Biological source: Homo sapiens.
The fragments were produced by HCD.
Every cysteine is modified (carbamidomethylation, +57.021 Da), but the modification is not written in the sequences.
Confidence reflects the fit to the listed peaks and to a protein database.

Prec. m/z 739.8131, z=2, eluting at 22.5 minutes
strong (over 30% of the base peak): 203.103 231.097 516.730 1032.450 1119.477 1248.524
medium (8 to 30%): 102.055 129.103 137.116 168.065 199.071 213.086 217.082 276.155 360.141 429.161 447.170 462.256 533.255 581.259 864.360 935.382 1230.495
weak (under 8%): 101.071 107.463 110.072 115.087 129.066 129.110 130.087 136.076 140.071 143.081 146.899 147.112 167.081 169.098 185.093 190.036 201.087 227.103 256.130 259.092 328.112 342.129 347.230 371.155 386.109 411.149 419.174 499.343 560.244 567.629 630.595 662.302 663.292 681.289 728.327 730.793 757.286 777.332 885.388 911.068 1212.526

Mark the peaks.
{"y2": 276.155, "y5": 533.255, "y6": 662.302, "y7": 777.332, "y8": 864.360, "y9": 935.382, "y10": 1032.450, "y10^2+": 516.730, "y11": 1119.477, "y11^2+": 560.244, "y12": 1248.524, "b2": 231.097, "b3": 360.141, "b4": 447.170, "y12-18": 1230.495, "b2-18": 213.086, "b3-18": 342.129, "b4-18": 429.161, "a2": 203.103, "p-18^2+": 730.793, "AG-28 internal": 101.071, "AG internal": 129.066, "SP-18 internal": 167.081, "PA internal": 169.098, "SP internal": 185.093, "ES-18 internal": 199.071, "EA internal": 201.087, "ES internal": 217.082, "SPA internal": 256.130, "EE internal": 259.092, "PASD internal": 371.155, "Imm-E": 102.055}

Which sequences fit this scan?
TEESPASDEAGEKE [high, 99%]

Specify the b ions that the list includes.
b2, b3 and b4.

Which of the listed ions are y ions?
y2, y5, y6, y7, y8, y9, y10, y11 and y12.

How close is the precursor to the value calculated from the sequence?
We calculate m/z 739.8101, so the error is +4.1 ppm.